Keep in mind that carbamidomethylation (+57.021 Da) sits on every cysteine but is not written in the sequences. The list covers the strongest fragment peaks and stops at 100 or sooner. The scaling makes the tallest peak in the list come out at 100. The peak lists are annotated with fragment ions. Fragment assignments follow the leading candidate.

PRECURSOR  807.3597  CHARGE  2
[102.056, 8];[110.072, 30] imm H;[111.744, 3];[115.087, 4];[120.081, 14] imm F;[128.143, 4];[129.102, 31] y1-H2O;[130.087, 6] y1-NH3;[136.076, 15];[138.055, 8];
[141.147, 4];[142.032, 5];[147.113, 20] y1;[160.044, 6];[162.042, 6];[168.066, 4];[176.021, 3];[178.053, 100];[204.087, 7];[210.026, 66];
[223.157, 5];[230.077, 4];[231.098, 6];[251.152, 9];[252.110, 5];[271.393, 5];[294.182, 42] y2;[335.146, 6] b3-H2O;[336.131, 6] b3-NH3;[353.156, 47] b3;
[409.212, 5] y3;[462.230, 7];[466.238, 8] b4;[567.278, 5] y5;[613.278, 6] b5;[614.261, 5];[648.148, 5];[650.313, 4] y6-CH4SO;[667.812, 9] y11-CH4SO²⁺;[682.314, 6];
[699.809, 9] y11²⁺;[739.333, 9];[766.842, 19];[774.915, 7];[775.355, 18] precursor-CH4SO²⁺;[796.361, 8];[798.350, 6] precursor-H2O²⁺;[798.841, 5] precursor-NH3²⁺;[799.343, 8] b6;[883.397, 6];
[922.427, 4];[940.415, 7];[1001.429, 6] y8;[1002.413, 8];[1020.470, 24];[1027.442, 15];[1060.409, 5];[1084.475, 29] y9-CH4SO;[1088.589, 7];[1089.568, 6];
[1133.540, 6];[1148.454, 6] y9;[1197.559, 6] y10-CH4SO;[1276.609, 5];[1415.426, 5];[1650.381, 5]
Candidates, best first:
- TNHIM[+15.9949]WTM[+15.9949]GTDFK [0.99]
Theoretical neutral mass: 1612.7014 Da | Precursor error: +2.1 ppm | Bonds covered: 9 of 12 | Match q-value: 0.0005 | Neutral mass: 1612.705 Da

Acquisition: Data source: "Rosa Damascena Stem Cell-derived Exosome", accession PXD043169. The specimen is from Rosa x damascena. The sample: material: stem cell-derived exosome; extract: SDS-PAGE in-gel tryptic digest. The protease used was trypsin. The mass spectrometer was Q Exactive.